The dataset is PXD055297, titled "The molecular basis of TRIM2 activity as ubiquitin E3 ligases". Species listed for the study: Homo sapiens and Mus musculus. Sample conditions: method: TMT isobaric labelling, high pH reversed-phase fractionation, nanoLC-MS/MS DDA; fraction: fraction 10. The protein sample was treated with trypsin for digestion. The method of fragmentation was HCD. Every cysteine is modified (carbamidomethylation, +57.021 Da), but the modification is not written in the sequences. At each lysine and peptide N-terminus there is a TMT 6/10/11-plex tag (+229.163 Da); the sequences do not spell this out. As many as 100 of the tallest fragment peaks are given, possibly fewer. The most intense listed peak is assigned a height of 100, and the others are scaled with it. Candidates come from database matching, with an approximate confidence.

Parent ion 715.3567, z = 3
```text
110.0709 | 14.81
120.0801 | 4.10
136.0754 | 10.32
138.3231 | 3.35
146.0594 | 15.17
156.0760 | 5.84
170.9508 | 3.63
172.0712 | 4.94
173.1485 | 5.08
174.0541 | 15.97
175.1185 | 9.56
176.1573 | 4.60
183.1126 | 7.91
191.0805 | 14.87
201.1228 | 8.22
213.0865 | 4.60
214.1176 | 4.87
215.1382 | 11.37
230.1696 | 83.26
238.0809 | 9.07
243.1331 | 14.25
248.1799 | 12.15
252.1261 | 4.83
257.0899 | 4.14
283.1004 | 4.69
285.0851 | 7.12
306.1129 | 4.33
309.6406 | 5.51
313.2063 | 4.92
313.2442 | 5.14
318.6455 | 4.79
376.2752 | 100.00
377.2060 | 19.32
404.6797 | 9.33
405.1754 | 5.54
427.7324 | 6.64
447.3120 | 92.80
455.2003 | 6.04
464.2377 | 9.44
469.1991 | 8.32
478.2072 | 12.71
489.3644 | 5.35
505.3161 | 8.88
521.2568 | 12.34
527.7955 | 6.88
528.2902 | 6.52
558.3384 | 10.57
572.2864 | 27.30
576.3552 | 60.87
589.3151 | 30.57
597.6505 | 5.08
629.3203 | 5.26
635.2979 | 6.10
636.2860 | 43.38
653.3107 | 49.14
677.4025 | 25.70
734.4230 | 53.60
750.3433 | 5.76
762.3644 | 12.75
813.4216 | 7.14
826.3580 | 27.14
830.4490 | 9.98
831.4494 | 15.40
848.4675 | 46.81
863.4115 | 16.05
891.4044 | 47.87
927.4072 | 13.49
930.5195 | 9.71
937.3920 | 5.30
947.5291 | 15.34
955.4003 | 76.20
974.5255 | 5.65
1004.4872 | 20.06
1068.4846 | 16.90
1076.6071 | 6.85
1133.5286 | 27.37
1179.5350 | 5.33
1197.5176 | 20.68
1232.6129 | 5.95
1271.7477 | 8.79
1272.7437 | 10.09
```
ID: M(+15.99)SGDW(+3.99)ELEVNGTEAK, fairly high, 90%
Modified residues: oxidation on M1 and oxidation to kynurenine on W5 | Calculated mass: 2143.0509 Da | Mass error: -1.2 ppm | Matched intensity: 66% | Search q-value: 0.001 | Organism: Mus musculus | Order taken from the database: none
Interpreted peaks:
- y1, 376.2752
- y2, 447.3120
- intact tag, 230.1696
- b6, 955.4003
- y3, 576.3552
- y5, 734.4230
- b6-CH4SO, 891.4044
- y6, 848.4675
- b4, 636.2860
- b8-CH4SO, 1133.5286
- b4-CH4SO, 572.2864
- b5, 826.3580
- y4, 677.4025
- b8, 1197.5176
- b7-CH4SO, 1004.4872
- b1, 377.2060
- b7, 1068.4846
- y7, 947.5291
- int EL, 243.1331
- a6, 927.4072
- b5-CH4SO, 762.3644
- b3, 521.2568
- int EL-CO, 215.1382
- y3-H2O, 558.3384
- y6-H2O, 830.4490
- b2, 464.2377
- b6-H2O, 937.3920
- int NG, 172.0712
- int VN, 214.1176